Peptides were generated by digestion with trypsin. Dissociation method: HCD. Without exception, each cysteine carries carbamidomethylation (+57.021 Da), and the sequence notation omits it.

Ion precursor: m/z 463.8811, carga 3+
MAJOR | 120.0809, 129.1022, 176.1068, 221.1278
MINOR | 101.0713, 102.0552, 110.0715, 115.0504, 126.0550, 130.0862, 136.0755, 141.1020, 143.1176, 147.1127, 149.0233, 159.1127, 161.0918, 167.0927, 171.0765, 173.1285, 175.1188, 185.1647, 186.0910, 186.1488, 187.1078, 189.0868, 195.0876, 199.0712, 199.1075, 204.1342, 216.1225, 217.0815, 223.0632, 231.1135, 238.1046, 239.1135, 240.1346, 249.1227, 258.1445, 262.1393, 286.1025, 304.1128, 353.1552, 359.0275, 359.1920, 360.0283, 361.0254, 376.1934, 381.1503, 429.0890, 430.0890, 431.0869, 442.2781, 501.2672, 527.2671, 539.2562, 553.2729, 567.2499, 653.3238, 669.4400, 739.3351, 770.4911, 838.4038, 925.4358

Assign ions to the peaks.
y1: 147.1127
y2: 262.1393
y3: 359.1920
y5: 553.2729
y7: 739.3351
y8: 838.4038
y9: 925.4358
b2: 249.1227
y1-H2O: 129.1022
y1-NH3: 130.0862
b2-H2O: 231.1135
a2: 221.1278
internal SES-H2O: 286.1025
internal SES: 304.1128
internal GEGH: 381.1503
immonium E: 102.0552
immonium H: 110.0715
immonium F: 120.0809

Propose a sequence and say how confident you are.
1. FTSESVGEGHPDK, probability 99%

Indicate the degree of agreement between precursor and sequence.
Computed m/z 463.8809, giving +0.5 ppm error.

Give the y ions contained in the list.
y1, y2, y3, y5, y7, y8 and y9.

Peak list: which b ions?
b2.

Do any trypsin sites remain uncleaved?
No missed sites.